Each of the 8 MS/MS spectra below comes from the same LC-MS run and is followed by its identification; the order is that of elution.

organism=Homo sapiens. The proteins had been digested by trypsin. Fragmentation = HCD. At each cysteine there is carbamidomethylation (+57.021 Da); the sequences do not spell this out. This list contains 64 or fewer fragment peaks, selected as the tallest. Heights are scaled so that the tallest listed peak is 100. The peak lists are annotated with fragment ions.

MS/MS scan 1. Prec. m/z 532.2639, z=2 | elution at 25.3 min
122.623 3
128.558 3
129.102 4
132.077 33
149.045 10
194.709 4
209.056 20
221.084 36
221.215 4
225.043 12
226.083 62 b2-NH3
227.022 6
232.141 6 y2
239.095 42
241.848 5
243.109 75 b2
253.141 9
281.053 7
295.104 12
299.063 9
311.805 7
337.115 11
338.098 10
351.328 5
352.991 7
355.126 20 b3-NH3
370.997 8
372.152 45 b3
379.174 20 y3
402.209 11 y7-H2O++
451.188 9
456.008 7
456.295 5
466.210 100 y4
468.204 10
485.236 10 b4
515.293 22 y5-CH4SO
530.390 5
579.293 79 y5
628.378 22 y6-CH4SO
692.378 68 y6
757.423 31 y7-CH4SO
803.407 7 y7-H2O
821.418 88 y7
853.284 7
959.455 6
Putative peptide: NQELLSM[Oxidation]GR
Conf.: 0.99
Precursor mass error: +0.4 ppm; Taxon: Homo sapiens

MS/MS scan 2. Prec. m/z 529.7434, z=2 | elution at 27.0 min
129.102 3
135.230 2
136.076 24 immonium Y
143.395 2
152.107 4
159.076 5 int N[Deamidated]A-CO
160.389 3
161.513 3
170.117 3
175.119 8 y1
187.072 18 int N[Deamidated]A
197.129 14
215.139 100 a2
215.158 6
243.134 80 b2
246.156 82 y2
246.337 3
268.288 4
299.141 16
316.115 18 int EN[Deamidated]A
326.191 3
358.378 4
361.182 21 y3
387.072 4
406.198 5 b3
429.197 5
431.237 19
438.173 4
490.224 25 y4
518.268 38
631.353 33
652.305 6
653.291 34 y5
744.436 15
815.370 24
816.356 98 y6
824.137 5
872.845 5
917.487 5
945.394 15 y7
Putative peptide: LEYYEN[Deamidated]AR
Conf.: 0.99
Precursor mass error: +0.6 ppm; Taxon: Homo sapiens

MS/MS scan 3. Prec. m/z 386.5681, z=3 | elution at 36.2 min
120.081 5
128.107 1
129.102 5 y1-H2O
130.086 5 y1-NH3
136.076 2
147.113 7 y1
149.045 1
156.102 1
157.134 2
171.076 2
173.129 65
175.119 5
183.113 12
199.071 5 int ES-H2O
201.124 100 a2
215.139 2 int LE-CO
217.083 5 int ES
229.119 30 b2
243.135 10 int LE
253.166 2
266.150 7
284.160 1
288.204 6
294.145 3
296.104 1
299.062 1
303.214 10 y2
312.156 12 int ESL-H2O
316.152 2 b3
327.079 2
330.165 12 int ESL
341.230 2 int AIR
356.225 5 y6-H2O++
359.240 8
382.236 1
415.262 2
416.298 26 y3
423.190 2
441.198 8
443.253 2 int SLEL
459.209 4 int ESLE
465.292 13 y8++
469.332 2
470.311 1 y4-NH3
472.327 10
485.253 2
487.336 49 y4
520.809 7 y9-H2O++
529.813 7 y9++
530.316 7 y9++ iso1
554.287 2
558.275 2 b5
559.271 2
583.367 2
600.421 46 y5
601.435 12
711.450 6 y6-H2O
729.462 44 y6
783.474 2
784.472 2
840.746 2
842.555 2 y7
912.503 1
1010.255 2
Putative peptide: VESLELAIRK
Conf.: 0.99
Precursor mass error: +0.8 ppm; Taxon: Homo sapiens

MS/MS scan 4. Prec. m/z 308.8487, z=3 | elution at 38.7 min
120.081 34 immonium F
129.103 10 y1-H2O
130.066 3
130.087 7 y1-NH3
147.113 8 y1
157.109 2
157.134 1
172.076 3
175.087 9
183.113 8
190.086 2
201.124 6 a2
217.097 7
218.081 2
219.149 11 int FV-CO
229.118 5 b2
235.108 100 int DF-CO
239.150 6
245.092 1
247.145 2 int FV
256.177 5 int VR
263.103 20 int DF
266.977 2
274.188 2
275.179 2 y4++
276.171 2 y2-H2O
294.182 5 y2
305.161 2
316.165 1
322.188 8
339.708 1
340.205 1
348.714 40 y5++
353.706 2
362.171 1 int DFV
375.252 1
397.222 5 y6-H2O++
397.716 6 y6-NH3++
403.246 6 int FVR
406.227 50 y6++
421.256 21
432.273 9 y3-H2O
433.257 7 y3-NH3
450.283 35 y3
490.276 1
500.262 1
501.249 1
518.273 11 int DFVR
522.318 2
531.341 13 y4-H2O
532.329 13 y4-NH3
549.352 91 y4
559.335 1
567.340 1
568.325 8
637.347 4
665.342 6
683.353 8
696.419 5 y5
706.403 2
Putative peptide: IDFVRFK
Conf.: 0.99
Precursor mass error: +1.5 ppm; Taxon: Homo sapiens

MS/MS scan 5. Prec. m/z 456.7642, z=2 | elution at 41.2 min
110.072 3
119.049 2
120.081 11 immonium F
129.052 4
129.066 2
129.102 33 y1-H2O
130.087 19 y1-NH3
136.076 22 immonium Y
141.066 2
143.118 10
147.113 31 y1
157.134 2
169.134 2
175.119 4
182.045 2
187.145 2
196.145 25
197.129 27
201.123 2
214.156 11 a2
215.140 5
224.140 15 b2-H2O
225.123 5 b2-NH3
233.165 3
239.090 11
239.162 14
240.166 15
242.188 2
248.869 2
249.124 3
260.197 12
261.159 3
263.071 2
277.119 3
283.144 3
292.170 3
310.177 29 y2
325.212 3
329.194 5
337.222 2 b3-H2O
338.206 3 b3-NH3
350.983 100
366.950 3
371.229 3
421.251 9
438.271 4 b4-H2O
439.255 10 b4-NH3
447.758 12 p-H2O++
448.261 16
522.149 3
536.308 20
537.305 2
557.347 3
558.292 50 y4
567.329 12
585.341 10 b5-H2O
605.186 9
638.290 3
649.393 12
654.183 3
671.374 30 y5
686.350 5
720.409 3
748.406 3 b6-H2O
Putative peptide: QLLTFYK
Conf.: 0.98
Precursor mass error: +2.4 ppm; Taxon: Homo sapiens

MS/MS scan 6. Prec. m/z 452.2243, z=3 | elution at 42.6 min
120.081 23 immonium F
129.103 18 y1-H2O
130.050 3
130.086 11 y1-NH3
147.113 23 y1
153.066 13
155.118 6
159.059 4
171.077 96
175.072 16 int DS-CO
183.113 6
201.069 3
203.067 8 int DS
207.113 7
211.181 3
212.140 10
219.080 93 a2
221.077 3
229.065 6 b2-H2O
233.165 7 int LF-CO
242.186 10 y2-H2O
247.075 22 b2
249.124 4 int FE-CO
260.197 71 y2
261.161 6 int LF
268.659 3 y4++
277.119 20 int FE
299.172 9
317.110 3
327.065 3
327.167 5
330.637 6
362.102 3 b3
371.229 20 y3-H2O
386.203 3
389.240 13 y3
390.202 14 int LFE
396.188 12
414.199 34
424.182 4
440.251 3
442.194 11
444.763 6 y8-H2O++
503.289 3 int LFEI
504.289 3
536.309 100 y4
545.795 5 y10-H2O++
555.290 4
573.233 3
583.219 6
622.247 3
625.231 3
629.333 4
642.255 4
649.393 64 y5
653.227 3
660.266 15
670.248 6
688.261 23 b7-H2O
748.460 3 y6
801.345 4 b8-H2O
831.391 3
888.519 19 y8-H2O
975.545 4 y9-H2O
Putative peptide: DMDSGTVLFEIK
Conf.: 0.99
Precursor mass error: +1.8 ppm; Taxon: Homo sapiens

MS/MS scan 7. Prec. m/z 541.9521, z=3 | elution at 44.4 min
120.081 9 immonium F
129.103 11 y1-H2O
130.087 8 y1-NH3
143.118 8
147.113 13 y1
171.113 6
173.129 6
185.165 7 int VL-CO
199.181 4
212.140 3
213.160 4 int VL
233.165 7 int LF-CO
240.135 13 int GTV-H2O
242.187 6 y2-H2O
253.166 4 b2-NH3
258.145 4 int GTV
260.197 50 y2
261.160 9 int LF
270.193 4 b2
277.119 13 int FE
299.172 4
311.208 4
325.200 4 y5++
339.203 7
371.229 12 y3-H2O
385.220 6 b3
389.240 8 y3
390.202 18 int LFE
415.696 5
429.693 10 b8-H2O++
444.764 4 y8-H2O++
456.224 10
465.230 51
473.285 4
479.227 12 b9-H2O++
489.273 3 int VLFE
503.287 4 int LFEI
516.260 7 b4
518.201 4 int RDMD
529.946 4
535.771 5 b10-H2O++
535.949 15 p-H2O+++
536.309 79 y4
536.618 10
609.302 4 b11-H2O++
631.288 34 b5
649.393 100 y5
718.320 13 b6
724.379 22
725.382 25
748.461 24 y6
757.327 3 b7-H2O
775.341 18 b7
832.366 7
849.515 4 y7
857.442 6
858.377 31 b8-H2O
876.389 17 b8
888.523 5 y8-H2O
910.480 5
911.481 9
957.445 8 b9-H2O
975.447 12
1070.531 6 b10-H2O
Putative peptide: IRDMDSGTVLFEIK
Conf.: 0.99
Precursor mass error: +0.4 ppm; Taxon: Homo sapiens

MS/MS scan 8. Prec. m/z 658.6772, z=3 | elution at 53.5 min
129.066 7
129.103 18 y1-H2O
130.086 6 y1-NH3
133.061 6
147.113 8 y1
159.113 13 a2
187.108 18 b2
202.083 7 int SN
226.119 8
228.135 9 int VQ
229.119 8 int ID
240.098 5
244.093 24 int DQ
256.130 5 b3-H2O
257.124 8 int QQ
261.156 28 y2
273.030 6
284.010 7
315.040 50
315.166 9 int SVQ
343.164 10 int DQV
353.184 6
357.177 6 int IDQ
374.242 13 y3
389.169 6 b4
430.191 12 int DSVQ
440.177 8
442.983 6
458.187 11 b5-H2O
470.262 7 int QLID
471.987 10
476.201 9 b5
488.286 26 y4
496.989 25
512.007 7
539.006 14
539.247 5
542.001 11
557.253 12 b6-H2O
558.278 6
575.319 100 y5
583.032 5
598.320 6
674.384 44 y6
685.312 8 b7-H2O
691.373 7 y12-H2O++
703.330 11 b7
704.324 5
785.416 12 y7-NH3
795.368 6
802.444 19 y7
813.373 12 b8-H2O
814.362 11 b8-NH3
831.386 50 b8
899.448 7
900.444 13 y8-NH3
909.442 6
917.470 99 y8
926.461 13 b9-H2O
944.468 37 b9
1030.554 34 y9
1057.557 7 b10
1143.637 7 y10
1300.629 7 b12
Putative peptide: VSSDSVQQLIDQVSNLNK
Conf.: 0.99
Precursor mass error: +1.6 ppm; Taxon: Homo sapiens